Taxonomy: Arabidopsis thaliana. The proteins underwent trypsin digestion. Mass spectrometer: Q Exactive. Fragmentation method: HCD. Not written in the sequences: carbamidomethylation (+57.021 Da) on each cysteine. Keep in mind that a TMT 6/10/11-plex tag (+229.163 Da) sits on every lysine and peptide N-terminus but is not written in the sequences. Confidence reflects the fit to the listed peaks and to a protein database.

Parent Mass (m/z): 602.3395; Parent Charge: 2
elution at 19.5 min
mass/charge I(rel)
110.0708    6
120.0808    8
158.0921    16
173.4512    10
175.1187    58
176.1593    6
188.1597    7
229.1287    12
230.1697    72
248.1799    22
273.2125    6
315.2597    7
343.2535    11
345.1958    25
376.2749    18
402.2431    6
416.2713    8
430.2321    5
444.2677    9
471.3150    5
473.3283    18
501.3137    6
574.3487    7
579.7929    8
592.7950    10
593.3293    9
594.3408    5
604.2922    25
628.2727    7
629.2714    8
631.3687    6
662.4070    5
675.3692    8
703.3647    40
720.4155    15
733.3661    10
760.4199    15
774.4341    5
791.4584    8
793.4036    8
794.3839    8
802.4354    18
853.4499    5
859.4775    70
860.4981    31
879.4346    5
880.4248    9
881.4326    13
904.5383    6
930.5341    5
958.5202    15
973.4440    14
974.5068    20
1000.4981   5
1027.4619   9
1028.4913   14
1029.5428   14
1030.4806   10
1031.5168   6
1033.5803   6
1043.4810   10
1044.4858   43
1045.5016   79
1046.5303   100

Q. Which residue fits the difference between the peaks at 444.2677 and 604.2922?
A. Subtraction gives 160.0245, which matches the residue mass of cysteine (C) with carbamidomethylation (160.0306).

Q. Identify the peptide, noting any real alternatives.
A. {"DVCVVGVAR": 0.99}

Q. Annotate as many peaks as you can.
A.
175.1187 y1+
402.2431 y4+
501.3137 y5+
760.4199 y7+
859.4775 y8+
345.1958 b1+
444.2677 b2+
604.2922 b3+
703.3647 b4+
802.4354 b5+
958.5202 b7+
1029.5428 b8+
158.0921 y1-NH3+
229.1287 y2-NH3+
416.2713 a2+
675.3692 a4+
774.4341 a5+
593.3293 prec-H2O++
230.1697 tag ion

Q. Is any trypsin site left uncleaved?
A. Missed sites: 0.

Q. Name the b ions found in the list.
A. b1, b2, b3, b4, b5, b7 and b8.